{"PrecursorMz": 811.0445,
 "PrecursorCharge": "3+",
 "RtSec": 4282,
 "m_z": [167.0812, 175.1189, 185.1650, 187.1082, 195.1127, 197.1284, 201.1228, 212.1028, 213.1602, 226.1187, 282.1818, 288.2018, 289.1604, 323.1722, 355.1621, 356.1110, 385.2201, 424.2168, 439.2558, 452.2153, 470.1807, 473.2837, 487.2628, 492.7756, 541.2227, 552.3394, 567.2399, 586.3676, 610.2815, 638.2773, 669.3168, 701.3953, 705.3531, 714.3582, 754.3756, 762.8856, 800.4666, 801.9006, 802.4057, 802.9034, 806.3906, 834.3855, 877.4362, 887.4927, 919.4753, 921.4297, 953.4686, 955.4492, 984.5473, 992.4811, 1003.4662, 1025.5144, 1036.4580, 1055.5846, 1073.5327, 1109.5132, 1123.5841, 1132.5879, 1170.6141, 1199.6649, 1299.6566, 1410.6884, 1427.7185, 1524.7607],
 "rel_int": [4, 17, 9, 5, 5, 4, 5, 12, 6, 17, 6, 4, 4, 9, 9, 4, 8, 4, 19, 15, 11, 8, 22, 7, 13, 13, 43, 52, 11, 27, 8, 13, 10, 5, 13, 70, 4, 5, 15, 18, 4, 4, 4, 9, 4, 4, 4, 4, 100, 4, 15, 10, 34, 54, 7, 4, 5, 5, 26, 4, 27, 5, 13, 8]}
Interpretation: DVPNPNQVDDDDEGFRFNPLK
Assignment confidence: tentative, 60%
Next best: anything else, tentative, 40%
Marked peaks:
  187.11 a2
  669.32 y11^2
  1003.47 y17^2

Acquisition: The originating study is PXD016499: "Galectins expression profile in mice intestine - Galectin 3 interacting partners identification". The sample was prepared from Mus musculus. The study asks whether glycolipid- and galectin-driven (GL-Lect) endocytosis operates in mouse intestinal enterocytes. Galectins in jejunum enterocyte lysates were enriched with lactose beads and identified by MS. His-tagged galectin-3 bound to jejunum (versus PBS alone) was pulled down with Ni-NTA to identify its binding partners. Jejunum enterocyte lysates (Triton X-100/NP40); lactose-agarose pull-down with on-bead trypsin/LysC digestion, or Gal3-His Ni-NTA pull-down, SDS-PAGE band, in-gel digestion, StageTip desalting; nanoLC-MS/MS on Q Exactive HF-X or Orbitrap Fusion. Sample conditions: strain: C57BL/6; material: jejunum enterocytes. Protease for the digest: trypsin. The spectra were recorded with HCD fragmentation.